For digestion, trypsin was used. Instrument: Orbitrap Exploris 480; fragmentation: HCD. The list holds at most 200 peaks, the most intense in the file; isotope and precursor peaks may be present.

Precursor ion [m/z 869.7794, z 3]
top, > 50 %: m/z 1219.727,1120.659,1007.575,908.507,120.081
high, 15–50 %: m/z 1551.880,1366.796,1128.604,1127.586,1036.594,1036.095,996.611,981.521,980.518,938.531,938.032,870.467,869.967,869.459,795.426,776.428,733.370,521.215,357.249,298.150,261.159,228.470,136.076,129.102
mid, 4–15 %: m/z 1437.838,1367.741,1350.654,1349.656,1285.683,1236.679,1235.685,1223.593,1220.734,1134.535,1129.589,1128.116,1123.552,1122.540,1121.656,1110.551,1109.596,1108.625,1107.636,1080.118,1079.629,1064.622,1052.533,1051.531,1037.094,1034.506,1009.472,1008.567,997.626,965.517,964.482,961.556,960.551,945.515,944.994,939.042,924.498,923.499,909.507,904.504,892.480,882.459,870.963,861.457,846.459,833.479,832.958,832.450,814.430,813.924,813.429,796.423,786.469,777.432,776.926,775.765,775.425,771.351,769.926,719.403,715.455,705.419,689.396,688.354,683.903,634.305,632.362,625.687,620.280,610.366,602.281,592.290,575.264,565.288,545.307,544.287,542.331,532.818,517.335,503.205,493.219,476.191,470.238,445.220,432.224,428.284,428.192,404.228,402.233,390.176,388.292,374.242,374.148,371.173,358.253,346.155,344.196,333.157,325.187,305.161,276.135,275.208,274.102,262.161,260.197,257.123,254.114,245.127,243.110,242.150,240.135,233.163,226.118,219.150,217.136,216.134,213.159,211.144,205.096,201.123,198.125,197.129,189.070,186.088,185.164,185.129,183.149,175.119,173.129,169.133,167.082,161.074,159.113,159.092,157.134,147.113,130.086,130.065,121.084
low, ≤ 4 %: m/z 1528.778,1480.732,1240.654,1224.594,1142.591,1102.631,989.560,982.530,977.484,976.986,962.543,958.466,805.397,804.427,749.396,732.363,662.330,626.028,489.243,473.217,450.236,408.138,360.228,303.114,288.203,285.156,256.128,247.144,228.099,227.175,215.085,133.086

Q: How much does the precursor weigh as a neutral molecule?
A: Subtract 1.00728 from the m/z and multiply the result by 3: 2606.316 Da.

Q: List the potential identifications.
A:
* SKPFVFGNSSATGSLFGFSFNAPLK 0.99

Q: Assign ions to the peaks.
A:
120.081: F immonium
121.084: F immonium M+1
129.102: y_1-18
130.086: y_1-17
147.113: y_1
198.125: b_2-18
216.134: b_2
260.197: y_2
357.249: y_3
358.253: y_3 M+1
428.284: y_4
542.331: y_5
689.396: y_6
732.363: b_15-17^2+
776.428: y_7
777.432: y_7 M+1
805.397: b_16-18^2+
923.499: y_8
924.498: y_8 M+1
964.482: b_9
980.518: y_9
981.521: y_9 M+1
982.530: y_9 M+2
1110.551: y_10-17
1127.586: y_10
1223.593: b_12
1224.594: b_12 M+1
1349.656: b_14-18
1350.654: b_14-18 M+1
1480.732: b_15
Probable co-eluting peptide: GMGGAFVLVLYDEIKK, charge 2, m/z 870.48; its peaks: b_2 189.070, y_2 275.208, b_4 303.114, b_5 374.148, y_3 388.292, y_4 517.335, b_6 521.215, y_5 632.362, b_8 733.370, y_6 795.426, y_7 908.507, b_10 945.515, y_8 1007.575, y_9 1120.659, y_10 1219.727, y_11 1366.796, y_12 1437.838, y_14 1551.880